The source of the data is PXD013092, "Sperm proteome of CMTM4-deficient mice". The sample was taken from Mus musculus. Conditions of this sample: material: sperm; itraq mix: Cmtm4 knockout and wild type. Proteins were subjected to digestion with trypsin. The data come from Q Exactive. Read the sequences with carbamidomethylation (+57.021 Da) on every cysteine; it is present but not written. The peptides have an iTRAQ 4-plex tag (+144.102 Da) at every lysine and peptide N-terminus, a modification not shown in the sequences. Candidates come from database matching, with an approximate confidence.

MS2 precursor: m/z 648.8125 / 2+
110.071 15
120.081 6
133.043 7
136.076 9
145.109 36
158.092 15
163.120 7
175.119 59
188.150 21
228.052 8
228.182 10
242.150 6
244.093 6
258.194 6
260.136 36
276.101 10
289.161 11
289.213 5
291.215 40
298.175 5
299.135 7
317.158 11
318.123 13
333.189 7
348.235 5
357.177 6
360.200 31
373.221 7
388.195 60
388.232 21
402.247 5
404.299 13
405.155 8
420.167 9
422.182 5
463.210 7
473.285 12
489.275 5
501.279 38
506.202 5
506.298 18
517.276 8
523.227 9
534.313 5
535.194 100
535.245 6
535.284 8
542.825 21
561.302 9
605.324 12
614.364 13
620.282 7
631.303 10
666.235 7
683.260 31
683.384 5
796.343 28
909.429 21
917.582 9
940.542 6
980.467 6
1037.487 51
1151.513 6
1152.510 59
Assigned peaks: 175.12 -> y1 +R, 422.18 -> y3 +SC, 523.23 -> y4 +T, 683.26 -> y5 +C, 796.34 -> y6 +I, 909.43 -> y7 +L, 980.47 -> y8 +A, 1037.49 -> y9 +G, 260.14 -> b1 +D, 317.16 -> b2 +G, 388.20 -> b3 +A, 501.28 -> b4 +L, 614.36 -> b5 +I, 158.09 -> y1-NH3, 318.12 -> y2-NH3, 405.16 -> y3-NH3, 506.20 -> y4-NH3, 666.24 -> y5-NH3, 289.16 -> a2, 360.20 -> a3, 473.29 -> a4, 242.15 -> internal-GAL, 133.04 -> imm C(cam), 145.11 -> cleaved tag
Match: DGALICTSCR
Probability correct: 0.99
Molecular formula: C48[13C]3H89N16[15N]O18S2
Precursor error: +1.6 ppm
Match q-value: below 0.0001
From protein: Coronin-1A (Coro1a, O89053)